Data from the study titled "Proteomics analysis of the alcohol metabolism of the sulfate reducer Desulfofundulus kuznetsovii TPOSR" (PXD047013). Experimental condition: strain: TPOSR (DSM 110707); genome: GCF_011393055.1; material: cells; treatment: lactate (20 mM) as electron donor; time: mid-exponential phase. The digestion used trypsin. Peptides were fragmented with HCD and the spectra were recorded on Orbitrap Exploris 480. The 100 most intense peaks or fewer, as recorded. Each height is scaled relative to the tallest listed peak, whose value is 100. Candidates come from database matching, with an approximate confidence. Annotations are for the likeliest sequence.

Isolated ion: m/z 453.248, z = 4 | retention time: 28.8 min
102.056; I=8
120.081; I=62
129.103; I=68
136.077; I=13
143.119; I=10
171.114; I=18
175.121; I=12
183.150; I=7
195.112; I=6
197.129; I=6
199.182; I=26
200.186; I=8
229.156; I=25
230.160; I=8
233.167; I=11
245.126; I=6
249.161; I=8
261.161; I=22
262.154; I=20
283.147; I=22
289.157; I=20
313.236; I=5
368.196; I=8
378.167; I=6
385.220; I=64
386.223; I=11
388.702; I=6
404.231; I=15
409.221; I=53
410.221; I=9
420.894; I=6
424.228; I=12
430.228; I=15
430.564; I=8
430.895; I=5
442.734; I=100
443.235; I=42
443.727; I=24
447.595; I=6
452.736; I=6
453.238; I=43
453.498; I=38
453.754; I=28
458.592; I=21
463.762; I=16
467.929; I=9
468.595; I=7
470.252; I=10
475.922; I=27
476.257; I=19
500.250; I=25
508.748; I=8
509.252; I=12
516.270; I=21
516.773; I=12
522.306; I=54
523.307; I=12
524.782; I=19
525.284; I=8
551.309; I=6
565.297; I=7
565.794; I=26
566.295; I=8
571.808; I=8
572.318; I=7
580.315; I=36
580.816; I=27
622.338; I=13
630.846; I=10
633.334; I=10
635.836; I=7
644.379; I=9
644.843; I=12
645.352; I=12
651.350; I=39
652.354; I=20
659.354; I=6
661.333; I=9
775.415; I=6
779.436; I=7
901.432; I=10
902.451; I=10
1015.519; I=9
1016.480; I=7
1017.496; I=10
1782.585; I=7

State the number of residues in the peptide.
Its length is 14 residues.

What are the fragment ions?
y1 +R (175.12) | y2 +S (262.15) | y3 +F (409.22) | y4 +L (522.31) | y5 +E (651.35) | y6 +K (779.44) | y7++ +F (463.76) | y11+++ (475.92) | b3 +RLD (385.22) | b7++ (442.73) | b8++ +F (516.27) | b9++ +K (580.32) | b10++ +E (644.84) | b10+++ (430.23) | b11+++ +L (467.93) | y2-NH3 (245.13) | y5-H2O (633.33) | b3-NH3 (368.20) | b9-NH3++ (571.81) | b10-H2O++ (635.84) | internal LF-CO (233.17) | internal LF (261.16) | internal DERV (500.25) | immonium E (102.06) | immonium F (120.08) | b3 M+1 (386.22) | y3 M+1 (410.22) | b10+++ M+1 (430.56) | b10+++ M+2 (430.90) | b7++ M+1 (443.24) | y11+++ M+1 (476.26) | b8++ M+1 (516.77) | y4 M+1 (523.31) | b9++ M+1 (580.82) | y5 M+1 (652.35)

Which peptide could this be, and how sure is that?
RLDERVDFKELFSR - firm, 99%